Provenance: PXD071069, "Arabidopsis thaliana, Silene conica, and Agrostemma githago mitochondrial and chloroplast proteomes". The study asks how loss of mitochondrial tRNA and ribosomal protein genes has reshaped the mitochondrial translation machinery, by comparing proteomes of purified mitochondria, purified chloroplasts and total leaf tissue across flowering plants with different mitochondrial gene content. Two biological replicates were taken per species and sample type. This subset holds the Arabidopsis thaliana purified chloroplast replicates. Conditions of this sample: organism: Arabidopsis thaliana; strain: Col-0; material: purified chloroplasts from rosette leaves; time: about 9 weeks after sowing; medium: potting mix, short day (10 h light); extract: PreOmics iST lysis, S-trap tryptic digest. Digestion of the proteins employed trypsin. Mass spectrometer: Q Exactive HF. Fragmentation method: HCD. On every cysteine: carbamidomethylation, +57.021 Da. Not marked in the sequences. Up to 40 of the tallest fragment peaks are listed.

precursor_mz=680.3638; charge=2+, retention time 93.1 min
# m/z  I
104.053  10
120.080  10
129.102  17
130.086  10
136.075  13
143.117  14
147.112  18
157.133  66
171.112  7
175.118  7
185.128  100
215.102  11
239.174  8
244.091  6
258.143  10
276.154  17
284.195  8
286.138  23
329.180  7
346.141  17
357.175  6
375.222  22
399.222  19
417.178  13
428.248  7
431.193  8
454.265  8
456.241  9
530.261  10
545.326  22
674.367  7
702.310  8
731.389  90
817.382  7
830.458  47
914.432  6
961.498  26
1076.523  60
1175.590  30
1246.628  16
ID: IAVDMVGEGLVEK (almost certain)
Modifications: none | Monoisotopic mass: 1358.7116 Da | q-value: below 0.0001 | Observed mass: 1358.713 Da
Assigned peaks: 185.128 b2, 731.389 y7, 157.133 a2, 1076.523 y10, 830.458 y8, 1175.590 y11, 961.498 y9, 286.138 int AVD, 545.326 y5, 375.222 y3, 399.222 b4, 147.112 y1, 346.141 int VDM, 129.102 y1-18, 276.154 y2, 1246.628 y12, 143.117 int AV-28, 417.178 int AVDM, 215.102 int VD, 104.053 imm(M), 130.086 y1-17, 258.143 y2-18, 530.261 b5, 284.195 b3, 171.112 int AV, 674.367 y6, 244.091 int GEG, 357.175 int GEGL